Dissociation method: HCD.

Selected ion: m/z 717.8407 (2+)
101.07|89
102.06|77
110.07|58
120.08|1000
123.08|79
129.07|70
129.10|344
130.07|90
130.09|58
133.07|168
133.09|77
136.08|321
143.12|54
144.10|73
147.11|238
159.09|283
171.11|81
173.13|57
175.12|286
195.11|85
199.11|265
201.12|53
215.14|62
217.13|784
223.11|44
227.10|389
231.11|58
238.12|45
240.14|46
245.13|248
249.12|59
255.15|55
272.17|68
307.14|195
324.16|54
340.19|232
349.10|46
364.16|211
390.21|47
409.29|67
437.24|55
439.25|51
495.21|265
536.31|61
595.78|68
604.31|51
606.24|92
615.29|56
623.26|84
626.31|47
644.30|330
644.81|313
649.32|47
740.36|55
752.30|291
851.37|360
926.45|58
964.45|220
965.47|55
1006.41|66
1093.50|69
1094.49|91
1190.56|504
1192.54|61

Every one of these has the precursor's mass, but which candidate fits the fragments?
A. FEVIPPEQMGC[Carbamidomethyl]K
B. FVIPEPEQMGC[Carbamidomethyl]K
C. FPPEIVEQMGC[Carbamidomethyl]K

C fits best.

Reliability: firm
Assigned peaks: 101.07 imm Q; 102.06 imm E; 120.08 imm F; 129.10 y1-18; 130.09 y1-17; 147.11 y1; 195.11 internal PP; 199.11 internal PE-28; 217.13 a2; 227.10 internal PE; 245.13 b2; 307.14 y2; 324.16 internal PPE; 340.19 internal PEI; 364.16 y3; 439.25 internal PEIV; 495.21 y4; 536.31 internal PPEIV; 595.78 y10^2+; 606.24 y5-17; 623.26 y5; 644.30 y11^2+; 752.30 y6; 851.37 y7; 964.45 y8; 1093.50 y9; 1190.56 y10